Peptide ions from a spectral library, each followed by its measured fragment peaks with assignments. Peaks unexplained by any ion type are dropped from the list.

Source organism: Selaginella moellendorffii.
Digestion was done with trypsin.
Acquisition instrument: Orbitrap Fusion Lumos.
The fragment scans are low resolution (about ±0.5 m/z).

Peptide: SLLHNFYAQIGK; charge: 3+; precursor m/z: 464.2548
201.2;3 "b2"
317.5;12 "y3"
445.5;6 "y4"
516.4;22 "y5"
517.5;6 "y5 M+1"
596.2;100 "y10 2+"
679.6;8 "y6"
680.6;3 "y6 M+1"
712.5;6 "b6"
713.5;2 "b6 M+1"
Conf.: firm, 99%

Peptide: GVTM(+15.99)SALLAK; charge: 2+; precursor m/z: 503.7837
331.3;3 "y3"
387.3;3 "b4-H2O"
405.3;2 "b4"
425.9;51 "y8 2+"
444.5;2 "y4"
495.0;100 "precursor-H2O 2+"
602.6;7 "y6"
676.5;4 "b7"
749.6;5 "y7"
750.6;2 "y7 M+1"
789.6;12 "b8"
790.7;2 "b8 M+1"
850.7;10 "y8"
851.7;4 "y8 M+1"
860.7;7 "b9"
861.6;4 "b9 M+1"
Conf.: firm, 99%